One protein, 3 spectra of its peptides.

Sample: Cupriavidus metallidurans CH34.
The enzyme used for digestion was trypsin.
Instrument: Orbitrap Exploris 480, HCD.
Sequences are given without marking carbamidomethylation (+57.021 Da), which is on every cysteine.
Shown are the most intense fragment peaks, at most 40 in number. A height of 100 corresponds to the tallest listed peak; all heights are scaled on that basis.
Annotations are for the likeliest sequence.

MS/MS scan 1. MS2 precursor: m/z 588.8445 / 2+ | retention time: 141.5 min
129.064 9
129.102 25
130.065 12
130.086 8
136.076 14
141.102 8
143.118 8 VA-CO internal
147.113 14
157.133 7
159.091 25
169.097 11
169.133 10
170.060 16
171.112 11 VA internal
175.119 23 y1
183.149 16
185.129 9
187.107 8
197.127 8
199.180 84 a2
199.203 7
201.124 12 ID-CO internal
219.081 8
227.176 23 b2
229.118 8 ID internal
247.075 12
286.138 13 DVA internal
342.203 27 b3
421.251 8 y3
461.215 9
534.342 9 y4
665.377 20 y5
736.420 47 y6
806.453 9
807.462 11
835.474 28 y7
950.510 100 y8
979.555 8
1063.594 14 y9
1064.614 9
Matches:
1) IIDVAMLFVR - confident

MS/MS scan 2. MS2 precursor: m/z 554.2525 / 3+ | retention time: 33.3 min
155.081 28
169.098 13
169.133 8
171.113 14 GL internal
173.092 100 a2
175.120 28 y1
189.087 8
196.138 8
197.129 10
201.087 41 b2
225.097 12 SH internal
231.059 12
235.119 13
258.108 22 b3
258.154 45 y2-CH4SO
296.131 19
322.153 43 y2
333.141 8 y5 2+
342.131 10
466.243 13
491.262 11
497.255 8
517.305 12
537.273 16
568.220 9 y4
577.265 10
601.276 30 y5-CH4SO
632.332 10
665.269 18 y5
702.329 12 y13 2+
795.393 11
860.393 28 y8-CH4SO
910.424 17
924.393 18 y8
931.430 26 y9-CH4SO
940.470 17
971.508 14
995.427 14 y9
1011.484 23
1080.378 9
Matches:
1) AEGLASHAGTTPMDM[Oxidation]R - confident

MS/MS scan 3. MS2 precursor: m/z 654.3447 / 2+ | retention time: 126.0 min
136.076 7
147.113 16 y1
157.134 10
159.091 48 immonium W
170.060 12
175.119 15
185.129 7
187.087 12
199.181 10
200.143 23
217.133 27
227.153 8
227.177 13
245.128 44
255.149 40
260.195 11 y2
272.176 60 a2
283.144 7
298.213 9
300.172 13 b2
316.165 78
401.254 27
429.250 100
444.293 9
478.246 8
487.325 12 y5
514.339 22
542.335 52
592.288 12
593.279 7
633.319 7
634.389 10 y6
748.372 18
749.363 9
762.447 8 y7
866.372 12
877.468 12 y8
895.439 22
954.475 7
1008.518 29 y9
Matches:
1) WLMDQFGAVLK - confident
Apparently also in the isolation window: GPGIVLCQEIFGVNATMR (3+), giving 175.119 is y1 | 478.246 is y4 | 592.288 is y5 | 748.372 is y7 | 895.439 is y8 | 954.475 is b9

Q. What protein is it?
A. Amidase, hydantoinase/carbamoylase (Family) (Rmet_1945, Q1LM02).

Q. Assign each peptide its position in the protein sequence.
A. AEGLASHAGTTPMDMR (229-244), WLMDQFGAVLK (341-351), IIDVAMLFVR (374-383).

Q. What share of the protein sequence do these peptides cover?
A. That is 37 of 420 residues, so 9%.